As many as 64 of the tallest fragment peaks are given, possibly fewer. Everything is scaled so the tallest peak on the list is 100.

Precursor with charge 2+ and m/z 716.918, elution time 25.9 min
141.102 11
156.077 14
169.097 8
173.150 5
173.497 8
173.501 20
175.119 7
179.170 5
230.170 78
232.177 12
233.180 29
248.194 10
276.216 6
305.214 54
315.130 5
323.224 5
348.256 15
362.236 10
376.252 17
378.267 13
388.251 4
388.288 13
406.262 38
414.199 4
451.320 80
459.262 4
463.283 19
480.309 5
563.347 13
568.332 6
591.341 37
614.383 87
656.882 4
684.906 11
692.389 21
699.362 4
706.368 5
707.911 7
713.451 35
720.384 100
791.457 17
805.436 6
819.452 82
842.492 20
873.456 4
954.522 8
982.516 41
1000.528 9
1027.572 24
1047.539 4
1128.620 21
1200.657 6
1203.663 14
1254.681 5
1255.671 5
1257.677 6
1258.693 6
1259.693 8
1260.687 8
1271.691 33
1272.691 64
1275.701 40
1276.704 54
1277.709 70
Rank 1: (+304.21)-TGQEVYK(+304.21) (99%)
Mods: a TMTpro tag on the N-terminus and a TMTpro tag on K7
Molecular formula: C52[13C]14H107N11[15N]4O19
Calculated mass: 1431.8219 Da
Share of listed intensity explained: 51%
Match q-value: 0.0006
From protein: RAB guanine nucleotide exchange factor 1 (Rabgef1, A0A8I6ABA8)
Residues: 176-182
Assigned peaks: 305.214: intact tag | 315.130: GQE internal | 378.267: a1+ | 406.262: b1+ | 414.199: GQEV internal | 451.320: y1+ | 463.283: b2+ | 563.347: a3+ | 591.341: b3+ | 614.383: y2+ | 692.389: a4+ | 707.911: prec-H2O++ | 713.451: y3+ | 720.384: b4+ | 791.457: a5+ | 819.452: b5+ | 842.492: y4+ | 954.522: a6+ | 982.516: b6+ | 1027.572: y6+

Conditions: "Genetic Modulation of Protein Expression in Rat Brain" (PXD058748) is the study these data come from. The specimen is from Rattus norvegicus. Sample conditions: material: whole brain. Enzymatic digestion was performed using trypsin. The measurements used Orbitrap Fusion as the mass spectrometer and HCD for fragmentation.